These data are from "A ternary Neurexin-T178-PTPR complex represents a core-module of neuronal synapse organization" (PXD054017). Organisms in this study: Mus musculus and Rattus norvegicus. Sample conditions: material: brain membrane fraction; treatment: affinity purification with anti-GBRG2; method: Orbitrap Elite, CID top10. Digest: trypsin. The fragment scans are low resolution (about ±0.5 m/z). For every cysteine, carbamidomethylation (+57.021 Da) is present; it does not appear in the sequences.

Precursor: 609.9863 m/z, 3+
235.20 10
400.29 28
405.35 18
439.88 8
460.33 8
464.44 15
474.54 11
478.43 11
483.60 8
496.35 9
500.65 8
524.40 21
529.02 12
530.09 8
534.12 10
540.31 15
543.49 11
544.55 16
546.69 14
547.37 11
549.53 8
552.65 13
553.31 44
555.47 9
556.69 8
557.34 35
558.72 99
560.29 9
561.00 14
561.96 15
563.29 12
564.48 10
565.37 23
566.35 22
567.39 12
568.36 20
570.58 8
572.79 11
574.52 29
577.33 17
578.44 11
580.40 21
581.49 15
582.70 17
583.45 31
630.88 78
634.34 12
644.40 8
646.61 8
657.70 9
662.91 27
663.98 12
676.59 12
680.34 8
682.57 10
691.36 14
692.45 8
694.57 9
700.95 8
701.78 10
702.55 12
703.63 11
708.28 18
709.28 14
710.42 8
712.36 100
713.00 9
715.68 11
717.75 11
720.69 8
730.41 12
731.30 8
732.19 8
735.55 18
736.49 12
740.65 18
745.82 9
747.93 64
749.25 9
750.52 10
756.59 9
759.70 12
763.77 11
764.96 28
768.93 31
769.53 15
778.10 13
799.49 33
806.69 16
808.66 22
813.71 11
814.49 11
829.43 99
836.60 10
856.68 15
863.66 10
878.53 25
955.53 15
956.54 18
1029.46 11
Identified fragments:
712.36 → b14-H2O++
558.72 → y15+++
768.93 → y14++
583.45 → y10++
708.28 → y6
534.12 → b6
483.60 → y8++
Interpretation: GPHGQGEVTEQLAHLVR (fairly confident) / GIYAYGFEKPSAIQQR (doubtful)
Another sequence also explains some of the peaks.
Modified residues: none | Calculated monoisotopic mass: 1826.9387 Da | Intensity explained: 17% | Precursor neutral mass: 1826.937 Da | Order not fixed by the main ion series: G1-P2, G4-G6, V8-T9, E10-Q11, L12-R17